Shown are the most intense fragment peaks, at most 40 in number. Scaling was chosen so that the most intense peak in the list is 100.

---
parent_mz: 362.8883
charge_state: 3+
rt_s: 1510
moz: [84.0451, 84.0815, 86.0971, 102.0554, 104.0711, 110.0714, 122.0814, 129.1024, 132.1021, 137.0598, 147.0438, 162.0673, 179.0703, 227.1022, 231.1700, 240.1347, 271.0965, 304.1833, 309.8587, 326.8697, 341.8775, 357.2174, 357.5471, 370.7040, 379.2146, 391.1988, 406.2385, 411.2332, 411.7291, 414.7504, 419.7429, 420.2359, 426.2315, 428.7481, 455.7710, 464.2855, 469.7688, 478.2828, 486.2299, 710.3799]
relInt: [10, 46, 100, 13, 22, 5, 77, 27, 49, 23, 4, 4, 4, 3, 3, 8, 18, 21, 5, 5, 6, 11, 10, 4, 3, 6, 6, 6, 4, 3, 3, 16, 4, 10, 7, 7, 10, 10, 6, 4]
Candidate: KEKQDKVVL (confidence 0.90)
Calculated mass: 1085.6445 Da
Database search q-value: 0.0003
Species: Homo sapiens
Peak labels:
- 84.0451: immonium E-H2O
- 84.0815: immonium K-NH3
- 86.0971: immonium L/I
- 102.0554: immonium E
- 132.1021: y1
- 231.1700: y2
- 240.1347: b2-H2O
- 357.2174: parent-NH3³⁺
- 370.7040: b6-NH3²⁺
- 379.2146: b6²⁺
- 419.7429: b7-H2O²⁺
- 420.2359: b7-NH3²⁺
- 428.7481: b7²⁺
- 469.7688: b8-NH3²⁺
- 478.2828: b8²⁺

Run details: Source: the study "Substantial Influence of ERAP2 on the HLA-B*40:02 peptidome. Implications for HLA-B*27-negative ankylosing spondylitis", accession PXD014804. The sample was prepared from Homo sapiens. Experimental condition: strain: HMy2.C1R transfected with HLA-B*40:02; material: B lymphoblastoid cells; extract: HLA class I-bound peptides (W6/32 immunoaffinity, acid elution). The experiment did not involve protease digestion of the sample. These are HCD spectra acquired on Q Exactive.